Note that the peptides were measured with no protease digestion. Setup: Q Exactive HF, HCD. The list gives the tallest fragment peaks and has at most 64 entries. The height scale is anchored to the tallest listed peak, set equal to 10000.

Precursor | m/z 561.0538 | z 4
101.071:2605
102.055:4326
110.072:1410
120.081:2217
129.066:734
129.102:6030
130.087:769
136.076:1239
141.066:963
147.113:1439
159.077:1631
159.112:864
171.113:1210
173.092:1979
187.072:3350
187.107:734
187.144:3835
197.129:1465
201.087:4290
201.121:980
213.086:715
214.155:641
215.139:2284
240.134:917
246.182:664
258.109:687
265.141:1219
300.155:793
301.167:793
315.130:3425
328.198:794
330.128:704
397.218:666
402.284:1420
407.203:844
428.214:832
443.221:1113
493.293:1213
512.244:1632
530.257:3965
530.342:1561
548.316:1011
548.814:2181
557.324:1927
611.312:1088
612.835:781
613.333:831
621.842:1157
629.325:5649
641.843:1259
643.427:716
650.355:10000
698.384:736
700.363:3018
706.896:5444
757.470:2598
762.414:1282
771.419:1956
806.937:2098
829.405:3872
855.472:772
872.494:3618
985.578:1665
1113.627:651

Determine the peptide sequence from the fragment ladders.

Precursor m/z 561.0538, charge 4+, neutral mass 2240.186 Da.

Reading from the C-terminal end, the y series starts at water plus a proton (19.018):
y1 147.113: +128.095 = K
y2 246.182: +99.069 = V
y3 402.284: +156.102 = R
y4 530.342: +128.058 = Q
y5 643.427: +113.085 = L/I
y6 757.470: +114.043 = N
y7 872.494: +115.024 = D
y8 985.578: +113.084 = L/I
MH+ minus the last y ion: 1255.62 = a gap of unknown composition

b ladder from the N-terminus, baseline proton = 1.007:
b(n) 328.198: +327.191 = a gap of unknown composition
b(n) 443.221: +115.023 = D
b(n) 530.257: +87.036 = S
b(n) 629.325: +99.068 = V
b(n) 700.363: +71.038 = A
b(n) 829.405: +129.042 = E

b 829.405 plus y 985.578 differs from the neutral mass plus two protons by 427.22 = a gap of unknown composition

What the steps support is [327.191 Da]DSVAE[427.22 Da]LDNLQRVK; they leave the rest open. Each L may be isoleucine.

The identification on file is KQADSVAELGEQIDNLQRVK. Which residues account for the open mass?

327.191: KQA, 327.191 by calculation
427.22: LGEQ, 427.207 by calculation
Calculated mass 2240.176 Da; observed 2240.186 Da.

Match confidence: almost certain, 99%
Marked peaks: {"immonium Q": 101.071, "immonium E": 102.055, "b(2)-H2O++": 120.081, "y(1)-H2O": 129.102, "y(1)-NH3": 130.087, "y(1)": 147.113, "internal-AD-CO": 159.077, "internal-SV-CO": 159.112, "internal-VA": 171.113, "internal-AE-CO": 173.092, "internal-AD": 187.072, "internal-SV": 187.107, "internal-AE": 201.087, "b(2)-NH3": 240.134, "y(2)": 246.182, "internal-EQ": 258.109, "internal-VAE": 300.155, "internal-QAD": 315.130, "b(3)": 328.198, "y(3)": 402.284, "internal-LGEQ": 428.214, "b(4)": 443.221, "y(8)++": 493.293, "b(5)-H2O": 512.244, "b(5)": 530.257, "y(4)": 530.342, "y(9)-H2O++": 548.316, "y(9)-NH3++": 548.814, "y(9)++": 557.324, "b(6)-H2O": 611.312, "y(10)-H2O++": 612.835, "y(10)-NH3++": 613.333, "y(10)++": 621.842, "b(6)": 629.325, "y(11)-NH3++": 641.843, "y(5)": 643.427, "y(11)++": 650.355, "y(12)-NH3++": 698.384, "b(7)": 700.363, "y(12)++": 706.896, "y(6)": 757.470, "y(13)-H2O++": 762.414, "y(13)++": 771.419, "y(14)++": 806.937, "b(8)": 829.405, "y(7)-NH3": 855.472, "y(7)": 872.494, "y(8)": 985.578}